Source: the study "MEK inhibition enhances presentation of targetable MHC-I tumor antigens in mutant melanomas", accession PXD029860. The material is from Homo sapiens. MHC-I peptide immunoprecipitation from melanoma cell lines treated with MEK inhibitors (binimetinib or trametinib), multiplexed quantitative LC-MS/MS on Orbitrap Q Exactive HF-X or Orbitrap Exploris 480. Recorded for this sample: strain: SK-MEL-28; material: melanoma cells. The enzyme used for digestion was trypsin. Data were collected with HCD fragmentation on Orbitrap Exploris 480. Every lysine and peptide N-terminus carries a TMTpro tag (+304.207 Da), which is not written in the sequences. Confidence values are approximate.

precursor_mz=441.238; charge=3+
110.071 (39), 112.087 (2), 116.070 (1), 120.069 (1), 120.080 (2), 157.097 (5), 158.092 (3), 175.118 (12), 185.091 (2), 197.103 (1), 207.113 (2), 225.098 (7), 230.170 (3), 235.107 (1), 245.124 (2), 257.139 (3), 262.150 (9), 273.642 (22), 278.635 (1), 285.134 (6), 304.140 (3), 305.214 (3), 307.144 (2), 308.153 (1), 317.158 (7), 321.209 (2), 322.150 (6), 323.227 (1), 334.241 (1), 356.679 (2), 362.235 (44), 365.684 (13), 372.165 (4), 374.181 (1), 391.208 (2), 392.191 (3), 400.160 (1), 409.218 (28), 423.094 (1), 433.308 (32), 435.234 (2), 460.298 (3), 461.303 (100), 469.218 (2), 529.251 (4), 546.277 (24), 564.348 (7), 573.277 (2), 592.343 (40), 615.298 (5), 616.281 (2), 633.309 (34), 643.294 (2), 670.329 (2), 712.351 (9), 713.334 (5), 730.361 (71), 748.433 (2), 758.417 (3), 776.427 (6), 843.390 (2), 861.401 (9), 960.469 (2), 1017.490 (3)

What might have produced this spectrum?
GVMPSHFSR [0.99]

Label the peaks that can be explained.
imm(H) = 110.071; imm(R-NH3) = 112.087; imm(F) = 120.080; PS-CO internal = 157.097; y1-NH3 = 158.092; y1 = 175.118; PS internal = 185.091; SH-CO internal = 197.103; FS-CO internal = 207.113; SH internal = 225.098; FS internal = 235.107; y2-NH3 = 245.124; HF-CO internal = 257.139; y2 = 262.150; y4++ = 273.642; HF internal = 285.134; PSH-H2O internal = 304.140; whole tag = 305.214; y5-H2O++ = 308.153; y5++ = 317.158; PSH internal = 322.150; a1 = 334.241; y6-H2O++ = 356.679; b1 = 362.235; y6++ = 365.684; SHF internal = 372.165; y3-H2O = 391.208; y3-NH3 = 392.191; y3 = 409.218; a2 = 433.308; precursor-H2O+++ = 435.234; b2 = 461.303; PSHF internal = 469.218; y4-NH3 = 529.251; y4 = 546.277; a3 = 564.348; b3 = 592.343; y5-H2O = 615.298; y5-NH3 = 616.281; y5 = 633.309; y6-H2O = 712.351; y6-NH3 = 713.334; y6 = 730.361; a5 = 748.433; b5-H2O = 758.417; b5 = 776.427; y7-H2O = 843.390; y7 = 861.401; y8 = 960.469